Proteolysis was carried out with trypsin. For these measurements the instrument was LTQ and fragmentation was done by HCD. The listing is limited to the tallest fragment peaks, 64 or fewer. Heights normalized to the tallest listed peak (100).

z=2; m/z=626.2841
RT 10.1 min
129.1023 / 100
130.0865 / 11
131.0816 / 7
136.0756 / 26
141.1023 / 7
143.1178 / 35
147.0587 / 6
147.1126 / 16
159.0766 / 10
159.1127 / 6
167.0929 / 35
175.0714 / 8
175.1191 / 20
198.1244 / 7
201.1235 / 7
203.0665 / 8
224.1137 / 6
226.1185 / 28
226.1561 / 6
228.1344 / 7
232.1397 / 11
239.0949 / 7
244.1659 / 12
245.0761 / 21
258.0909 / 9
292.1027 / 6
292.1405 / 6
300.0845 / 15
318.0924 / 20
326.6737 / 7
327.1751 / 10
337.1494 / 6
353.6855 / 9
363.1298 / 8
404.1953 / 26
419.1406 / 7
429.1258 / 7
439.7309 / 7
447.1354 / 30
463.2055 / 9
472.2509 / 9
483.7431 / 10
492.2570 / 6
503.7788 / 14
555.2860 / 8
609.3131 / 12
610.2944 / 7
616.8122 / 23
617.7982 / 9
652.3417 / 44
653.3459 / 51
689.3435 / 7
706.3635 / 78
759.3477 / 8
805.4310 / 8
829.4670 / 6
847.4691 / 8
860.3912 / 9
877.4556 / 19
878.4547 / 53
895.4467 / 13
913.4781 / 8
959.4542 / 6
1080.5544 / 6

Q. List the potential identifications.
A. DSDEVPHNNPK (high)

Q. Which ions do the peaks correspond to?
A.
129.1023: y1-H2O+
130.0865: y1-NH3+
147.1126: y1+
175.0714: a2+
203.0665: b2+
226.1561: y2-H2O+
244.1659: y2+
300.0845: b3-H2O+
318.0924: b3+
353.6855: y6++
419.1406: a4+
429.1258: b4-H2O+
447.1354: b4+
463.2055: internal PHNN
472.2509: y4+
609.3131: y5+
689.3435: y6-NH3+
706.3635: y6+
805.4310: y7+

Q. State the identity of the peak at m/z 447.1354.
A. You are looking at b4+ at m/z 447.1354, which corresponds to the first 4 residues (DSDE), charge 1+.

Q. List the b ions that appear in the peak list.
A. b2, b3 and b4.

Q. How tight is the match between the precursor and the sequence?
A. The expected m/z is 626.2836, making the error +0.7 ppm.